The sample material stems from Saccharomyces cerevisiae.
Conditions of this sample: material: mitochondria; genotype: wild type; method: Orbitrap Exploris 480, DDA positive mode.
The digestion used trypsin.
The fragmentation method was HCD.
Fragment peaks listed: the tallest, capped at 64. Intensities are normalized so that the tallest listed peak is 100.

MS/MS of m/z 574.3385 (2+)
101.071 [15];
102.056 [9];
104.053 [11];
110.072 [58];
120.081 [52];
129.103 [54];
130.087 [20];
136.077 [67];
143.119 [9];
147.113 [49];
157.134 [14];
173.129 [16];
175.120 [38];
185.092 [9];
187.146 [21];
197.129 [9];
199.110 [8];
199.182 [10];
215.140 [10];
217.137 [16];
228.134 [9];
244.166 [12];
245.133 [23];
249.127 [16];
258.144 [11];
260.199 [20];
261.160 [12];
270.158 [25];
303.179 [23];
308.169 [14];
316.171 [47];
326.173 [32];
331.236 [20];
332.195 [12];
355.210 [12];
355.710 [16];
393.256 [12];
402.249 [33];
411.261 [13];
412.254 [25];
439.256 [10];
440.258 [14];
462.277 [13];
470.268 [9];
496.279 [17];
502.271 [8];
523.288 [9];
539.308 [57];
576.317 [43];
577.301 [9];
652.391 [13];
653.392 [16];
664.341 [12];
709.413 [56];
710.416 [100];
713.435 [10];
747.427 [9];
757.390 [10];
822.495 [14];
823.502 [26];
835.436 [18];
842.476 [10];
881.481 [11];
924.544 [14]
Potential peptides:
- [-17.0265]-QLTLGLHVQR (0.90)
Modifications: cyclisation to pyroglutamate on the N-terminus | Calculated monoisotopic mass: 1146.6509 Da | Error: +10.0 ppm | Share of listed intensity explained: 30% | Bond coverage: 8 of 9 | Protein match: Large ribosomal subunit protein mL60 (MRPL31, P14063) | Organism: Saccharomyces cerevisiae | Residues whose order the peaks leave open: Q1-L2
Peak identities: y1 +R (175.120); y2 +Q (303.179); y3 +V (402.249); y4 +H (539.308); y5 +L (652.391); y6 +G (709.413); y6 2+ (355.210); y7 +L (822.495); y8 2+ +T (462.277); b3 +[-17.0265]-QLT (326.173); b4 +L (439.256); b5 +G (496.279); a2 (197.129); a4 (411.261); imm(Q) (101.071); imm(H) (110.072)